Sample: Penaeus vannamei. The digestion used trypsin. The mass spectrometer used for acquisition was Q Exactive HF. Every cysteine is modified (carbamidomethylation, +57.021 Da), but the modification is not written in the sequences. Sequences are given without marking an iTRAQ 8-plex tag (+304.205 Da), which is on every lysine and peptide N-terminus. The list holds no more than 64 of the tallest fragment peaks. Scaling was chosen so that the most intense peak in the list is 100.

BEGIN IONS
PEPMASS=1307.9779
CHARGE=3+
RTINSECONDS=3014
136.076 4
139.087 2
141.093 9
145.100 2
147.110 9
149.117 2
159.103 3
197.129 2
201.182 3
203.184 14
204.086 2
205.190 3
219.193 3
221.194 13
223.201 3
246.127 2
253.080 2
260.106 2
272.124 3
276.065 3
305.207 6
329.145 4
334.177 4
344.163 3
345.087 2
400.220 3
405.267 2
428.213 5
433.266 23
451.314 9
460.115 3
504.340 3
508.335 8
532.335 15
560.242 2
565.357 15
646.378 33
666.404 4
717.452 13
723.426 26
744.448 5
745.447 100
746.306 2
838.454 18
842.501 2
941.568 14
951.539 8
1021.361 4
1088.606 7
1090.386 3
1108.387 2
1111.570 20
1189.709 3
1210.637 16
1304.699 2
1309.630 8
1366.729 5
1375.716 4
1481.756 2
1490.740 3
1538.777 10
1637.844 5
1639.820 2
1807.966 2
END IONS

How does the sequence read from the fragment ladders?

Precursor m/z 1307.9779, charge 3+, neutral mass 3920.912 Da.

y ladder (C-terminus first), start = water + proton (19.018):
y1 451.314: +432.296 = K(+304.21)
y2 508.335: +57.021 = G
y3 565.357: +57.022 = G
y4 666.404: +101.047 = T
y5 723.426: +57.022 = G
y6 838.454: +115.028 = D
y7 951.539: +113.085 = L/I
y8 1111.570: +160.031 = C(+57.02)
y9 1210.637: +99.067 = V
y ion 1366.729: +156.092 = perhaps R, or G + V (order unknown)
y ion 1481.756: +115.027 = D
y ion 1538.777: +57.021 = G
y ion 1637.844: +99.067 = V
y ion 1807.966: +170.122 = perhaps A + V, or G + L/I (order unknown)
From the last y ion to the intact peptide (MH+): 2113.95 = residues not identified by this step

b series (read from the N-terminus; start 1.007, a proton):
b1 433.266: +432.259 = Q with the terminal +304.21
b2 532.335: +99.069 = V
b3 646.378: +114.043 = N
b4 745.447: +99.069 = V
b5 842.501: +97.054 = P
b6 941.568: +99.067 = V
b7 1088.606: +147.038 = M(+15.99)
b ion 1375.716: +287.110 = perhaps T + W (order unknown)
b ion 1490.740: +115.024 = D

b 1490.740 plus y 1807.966 differs from the neutral mass plus two protons by 624.22 = residues not identified by this step

Partial sequence: QVNVPVM(ox){287.110}D{624.22}{170.122}VGD{156.092}VCLDGTGGK. Leu and Ile weigh the same, so both are written L.

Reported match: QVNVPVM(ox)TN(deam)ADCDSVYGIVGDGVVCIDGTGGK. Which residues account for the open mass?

TN(deam)A weighs 287.112, for the gap of 287.110.
C(cam)DSVY weighs 624.221, for the gap of 624.22.
GI weighs 170.106, for the gap of 170.122.
GV weighs 156.090, for the gap of 156.092.
The whole peptide comes to 3920.906 Da, against 3920.912 measured.

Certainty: good, 95%
Peak labels:
  451.314 y1
  508.335 y2
  565.357 y3
  666.404 y4
  723.426 y5
  838.454 y6
  951.539 y7
  1111.570 y8
  1210.637 y9
  1366.729 y11
  1481.756 y12
  1538.777 y13
  1637.844 y14
  1807.966 y16
  1309.630 y23^2
  433.266 b1
  532.335 b2
  646.378 b3
  745.447 b4
  842.501 b5
  941.568 b6
  1088.606 b7
  1375.716 b10
  1490.740 b11
  504.340 a2
  717.452 a4
  197.129 internal VP
  260.106 internal VC
  272.124 internal VGD
  276.065 internal DC
  329.145 internal VGDG
  334.177 internal YGI
  344.163 internal PVM(ox)
  136.076 imm(Y)